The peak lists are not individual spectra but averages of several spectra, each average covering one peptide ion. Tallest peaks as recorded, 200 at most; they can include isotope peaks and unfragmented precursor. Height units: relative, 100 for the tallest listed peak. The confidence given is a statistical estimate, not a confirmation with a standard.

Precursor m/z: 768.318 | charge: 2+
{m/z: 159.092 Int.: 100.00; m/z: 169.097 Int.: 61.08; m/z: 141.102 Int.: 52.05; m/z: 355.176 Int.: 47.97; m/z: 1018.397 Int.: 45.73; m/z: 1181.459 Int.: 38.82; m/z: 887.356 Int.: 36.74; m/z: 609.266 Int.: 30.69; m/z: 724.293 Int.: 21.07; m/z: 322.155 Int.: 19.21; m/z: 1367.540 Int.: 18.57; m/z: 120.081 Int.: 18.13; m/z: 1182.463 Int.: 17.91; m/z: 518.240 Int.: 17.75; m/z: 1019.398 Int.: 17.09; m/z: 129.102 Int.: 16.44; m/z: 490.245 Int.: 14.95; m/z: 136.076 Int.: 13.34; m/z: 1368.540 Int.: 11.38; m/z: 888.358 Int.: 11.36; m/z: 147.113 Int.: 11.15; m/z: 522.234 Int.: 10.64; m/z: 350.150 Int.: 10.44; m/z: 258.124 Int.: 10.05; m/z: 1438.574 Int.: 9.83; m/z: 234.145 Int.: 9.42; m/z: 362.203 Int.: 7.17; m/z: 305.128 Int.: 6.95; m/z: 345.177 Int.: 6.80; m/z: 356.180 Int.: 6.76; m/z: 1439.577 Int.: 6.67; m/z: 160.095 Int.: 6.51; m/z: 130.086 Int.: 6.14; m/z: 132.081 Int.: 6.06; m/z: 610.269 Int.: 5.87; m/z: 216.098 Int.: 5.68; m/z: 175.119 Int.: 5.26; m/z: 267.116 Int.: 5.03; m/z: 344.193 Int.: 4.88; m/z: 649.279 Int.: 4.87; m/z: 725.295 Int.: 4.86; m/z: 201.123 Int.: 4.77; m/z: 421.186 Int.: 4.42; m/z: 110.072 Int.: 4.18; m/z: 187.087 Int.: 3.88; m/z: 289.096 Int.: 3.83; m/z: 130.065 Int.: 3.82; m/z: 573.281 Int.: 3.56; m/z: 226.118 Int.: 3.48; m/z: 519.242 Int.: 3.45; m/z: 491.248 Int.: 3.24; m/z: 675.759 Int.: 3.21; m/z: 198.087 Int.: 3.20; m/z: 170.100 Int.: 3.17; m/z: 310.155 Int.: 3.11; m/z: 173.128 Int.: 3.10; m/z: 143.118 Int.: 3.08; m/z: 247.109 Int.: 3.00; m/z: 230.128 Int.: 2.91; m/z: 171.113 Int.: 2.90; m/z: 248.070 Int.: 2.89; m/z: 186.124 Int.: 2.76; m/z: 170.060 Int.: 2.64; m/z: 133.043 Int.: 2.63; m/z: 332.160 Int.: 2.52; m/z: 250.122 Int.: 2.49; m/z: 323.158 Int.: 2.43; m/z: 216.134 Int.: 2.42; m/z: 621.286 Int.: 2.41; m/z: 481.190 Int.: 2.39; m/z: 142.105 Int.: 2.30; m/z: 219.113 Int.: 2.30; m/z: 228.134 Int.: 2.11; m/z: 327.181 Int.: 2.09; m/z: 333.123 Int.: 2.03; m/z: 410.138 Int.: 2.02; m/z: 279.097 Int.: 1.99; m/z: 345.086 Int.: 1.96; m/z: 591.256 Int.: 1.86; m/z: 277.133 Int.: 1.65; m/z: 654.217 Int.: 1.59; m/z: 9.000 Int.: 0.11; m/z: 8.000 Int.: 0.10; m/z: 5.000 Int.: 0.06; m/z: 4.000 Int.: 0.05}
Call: PAWYMYDSC(cam)QSK - 0.99
Elemental formula: C68H94N16O21S2
Bonds covered: 11 of 11
Source protein: Putative acyl-CoA thioester hydrolase YbhC (ybhC, P46130)
Order not shown by the fragments: none
Interpreted peaks: 129.102: y1-H2O, 130.086: y1-NH3, 133.043: imm C(cam), 136.076: imm Y, 141.102: a2, 142.105: a2 iso1, 147.113: y1, 159.092: imm W, 160.095: imm W iso1, 169.097: b2, 170.100: b2 iso1, 198.087: internal QS-H2O, 216.098: internal QS, 216.134: y2-H2O, 230.128: internal AW-CO, 234.145: y2, 248.070: internal SC(cam), 258.124: internal AW, 279.097: internal YD, 289.096: internal C(cam)Q, 322.155: internal WY-CO, 323.158: internal WY-CO iso1, 327.181: a3, 344.193: y3-H2O, 345.177: y3-NH3, 350.150: internal WY, 355.176: b3, 356.180: b3 iso1, 362.203: y3, 410.138: internal MYD, 421.186: internal AWY, 481.190: internal WYM, 490.245: a4, 491.248: a4 iso1, 518.240: b4, 519.242: b4 iso1, 522.234: y4, 609.266: y5, 610.269: y5 iso1, 621.286: a5, 649.279: b5, 675.759: y10-NH3++, 724.293: y6, 725.295: y6 iso1, 887.356: y7, 888.358: y7 iso1, 1018.397: y8, 1019.398: y8 iso1, 1181.459: y9, 1182.463: y9 iso1, 1367.540: y10, 1368.540: y10 iso1, 1438.574: y11, 1439.577: y11 iso1

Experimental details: Source organism: Escherichia coli. Fragmentation: HCD.